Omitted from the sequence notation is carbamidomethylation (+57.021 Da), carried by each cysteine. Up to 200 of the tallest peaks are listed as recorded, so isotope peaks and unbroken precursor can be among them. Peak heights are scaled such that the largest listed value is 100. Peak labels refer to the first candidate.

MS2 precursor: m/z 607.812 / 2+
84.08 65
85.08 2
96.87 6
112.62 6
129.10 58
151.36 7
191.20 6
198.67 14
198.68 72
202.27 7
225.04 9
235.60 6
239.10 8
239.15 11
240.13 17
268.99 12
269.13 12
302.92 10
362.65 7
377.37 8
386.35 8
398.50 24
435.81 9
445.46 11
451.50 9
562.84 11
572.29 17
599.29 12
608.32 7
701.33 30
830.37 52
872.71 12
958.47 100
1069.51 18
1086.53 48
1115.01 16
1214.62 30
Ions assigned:
y4 572.29
y5 701.33
y6 830.37
y7 958.47
y8 1086.53
y8-NH3 1069.51
b2-H2O 239.15
b2-NH3 240.13
prec 1214.62
immonium K-NH3 84.08
immonium K-NH3 iso1 85.08
Likeliest peptide: KQKEEYYAR (almost certain, 99%)
Chemical formula: C54H83N15O17; Cleavages seen: 5 of 8; Source protein: ATPase (FUT82_06425, A0A0B7GVU4); Location: 49-57; Order not shown by the fragments: Y6-R9

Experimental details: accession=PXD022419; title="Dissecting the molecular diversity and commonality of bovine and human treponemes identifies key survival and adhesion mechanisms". Proteins were cut into peptides with trypsin. What were the spectra measured on? Q Exactive.